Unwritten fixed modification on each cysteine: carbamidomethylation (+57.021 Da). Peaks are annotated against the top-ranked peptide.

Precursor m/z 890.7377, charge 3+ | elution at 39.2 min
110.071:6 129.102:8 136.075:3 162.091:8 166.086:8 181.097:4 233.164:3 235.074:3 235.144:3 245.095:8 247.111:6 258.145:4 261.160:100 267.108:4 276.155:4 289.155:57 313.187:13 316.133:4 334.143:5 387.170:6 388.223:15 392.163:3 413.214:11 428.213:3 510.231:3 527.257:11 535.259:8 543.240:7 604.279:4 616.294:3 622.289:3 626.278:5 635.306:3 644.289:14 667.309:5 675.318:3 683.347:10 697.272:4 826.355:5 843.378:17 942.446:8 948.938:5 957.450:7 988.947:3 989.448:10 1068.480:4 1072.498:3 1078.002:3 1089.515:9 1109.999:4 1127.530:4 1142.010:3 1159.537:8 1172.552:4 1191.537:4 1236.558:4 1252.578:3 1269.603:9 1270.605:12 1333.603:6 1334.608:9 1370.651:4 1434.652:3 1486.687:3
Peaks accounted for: {"276.155": "y2", "413.214": "y3", "527.257": "y4", "683.347": "y6", "843.378": "y7", "942.446": "y8", "1089.515": "y9", "1333.603": "y11", "667.309": "y11^2", "988.947": "y17^2", "1236.558": "b11", "1434.652": "b13", "129.102": "y1-18", "258.145": "y2-18", "510.231": "y4-17", "826.355": "y7-17", "1172.552": "y10-64", "1269.603": "y11-64", "635.306": "y11-64^2", "1370.651": "y12-64", "313.187": "int PSK", "387.170": "int MSAP", "392.163": "int PM[Oxidation]F", "428.213": "int PSKD", "543.240": "int PSKDD", "644.289": "int PSKDDT", "110.071": "immonium H", "136.075": "immonium Y", "1270.605": "y11-64+i", "1334.608": "y11+i"}
Sequence: [Carbamyl]-YVVMSAPSKDDTPM[Oxidation]FVCGVNHEK
Chance of being right: 0.70
Alternatives: [Carbamyl]-YVVMSAPSKDDTP[Oxidation]MFVCGVNHEK, probability 0.05
Same sequence; the site is what is uncertain.
Observed mass: 2669.191 Da

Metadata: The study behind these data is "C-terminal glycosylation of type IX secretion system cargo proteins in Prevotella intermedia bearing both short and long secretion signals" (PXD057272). organism=Prevotella intermedia ATCC 25611 = DSM 20706. Conditions of this sample: strain: ATCC 25611; medium: brain-heart infusion and tryptic soy broth with hemin, vitamin K and cysteine; time: 24 h growth. For digestion, trypsin was used. Tandem mass spectra were obtained on Orbitrap Fusion Lumos.